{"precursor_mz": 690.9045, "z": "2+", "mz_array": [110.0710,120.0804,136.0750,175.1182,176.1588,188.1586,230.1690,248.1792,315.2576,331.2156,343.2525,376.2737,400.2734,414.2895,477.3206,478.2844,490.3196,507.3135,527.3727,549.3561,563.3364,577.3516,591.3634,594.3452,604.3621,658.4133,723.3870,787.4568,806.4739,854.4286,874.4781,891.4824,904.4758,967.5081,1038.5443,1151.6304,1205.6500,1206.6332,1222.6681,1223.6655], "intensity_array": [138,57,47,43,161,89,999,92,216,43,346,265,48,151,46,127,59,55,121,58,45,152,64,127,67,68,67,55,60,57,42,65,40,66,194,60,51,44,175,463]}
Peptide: (+229.16)-LALMESMK(+229.16) [0.99]
Calculated monoisotopic mass: 1379.7922 Da; Explained intensity: 55%; Cleavages seen: 7 of 7; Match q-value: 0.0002; Protein match: Breast cancer metastasis-suppressor 1-like protein (NEMVEDRAFT_v1g107990, A7S7R6); Protein positions: 148-155; Protein's organism: Nematostella vectensis; Observed mass: 1379.794 Da
Peak identities:
230.1690 tag ion
315.2576 a1
343.2525 b1
376.2737 y1
414.2895 b2
507.3135 y2
527.3727 b3
594.3452 y3
658.4133 b4
723.3870 y4
787.4568 b5
854.4286 y5
874.4781 b6
967.5081 y6
1038.5443 y7

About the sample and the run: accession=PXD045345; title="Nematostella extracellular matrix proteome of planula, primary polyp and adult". The sample was obtained from Nematostella vectensis. Recorded for this sample: material: decellularized mesoglea (extracellular matrix). The digestion used trypsin. Measurements were performed with Q Exactive as the instrument.